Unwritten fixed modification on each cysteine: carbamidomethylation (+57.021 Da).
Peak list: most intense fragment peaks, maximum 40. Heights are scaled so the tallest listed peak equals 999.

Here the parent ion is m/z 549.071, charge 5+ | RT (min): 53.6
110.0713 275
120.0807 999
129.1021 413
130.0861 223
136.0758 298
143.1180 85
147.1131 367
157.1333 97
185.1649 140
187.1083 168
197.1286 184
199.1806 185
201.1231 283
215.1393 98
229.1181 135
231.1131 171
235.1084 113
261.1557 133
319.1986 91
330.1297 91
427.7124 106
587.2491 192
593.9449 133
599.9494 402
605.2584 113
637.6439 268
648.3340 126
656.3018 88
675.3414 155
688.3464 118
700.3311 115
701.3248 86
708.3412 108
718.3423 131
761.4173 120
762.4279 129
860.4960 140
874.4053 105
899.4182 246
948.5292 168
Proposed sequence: QFDVDILISGHTHKFEAFEHENK (prob. 0.90)
Modified residues: none | Explained intensity: 64% | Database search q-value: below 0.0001 | Stretches of unproven order: Q1-D5, S9-T12, H13-E16, A17-F18, E19-E21
Fragment annotation: 147.1131 = y1, 261.1557 = y2, 656.3018 = y5, 874.4053 = y7, 708.3412 = y11++, 899.4182 = y15++, 599.9494 = y15+++, 637.6439 = y16+++, 675.3414 = y17+++, 605.2584 = b5, 718.3423 = b6, 129.1021 = y1-H2O, 130.0861 = y1-NH3, 587.2491 = b5-H2O, 700.3311 = b6-H2O, 201.1231 = internal IS, 229.1181 = internal DI, 330.1297 = internal DVD, 110.0713 = immonium H, 120.0807 = immonium F

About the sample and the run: The study's record names Homo sapiens and Mus musculus. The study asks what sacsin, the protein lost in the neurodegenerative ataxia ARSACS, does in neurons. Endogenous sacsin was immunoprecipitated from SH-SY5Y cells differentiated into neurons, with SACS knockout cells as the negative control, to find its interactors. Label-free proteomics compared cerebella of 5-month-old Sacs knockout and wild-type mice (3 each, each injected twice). Proteins were cut into peptides with trypsin. Dissociation method: HCD.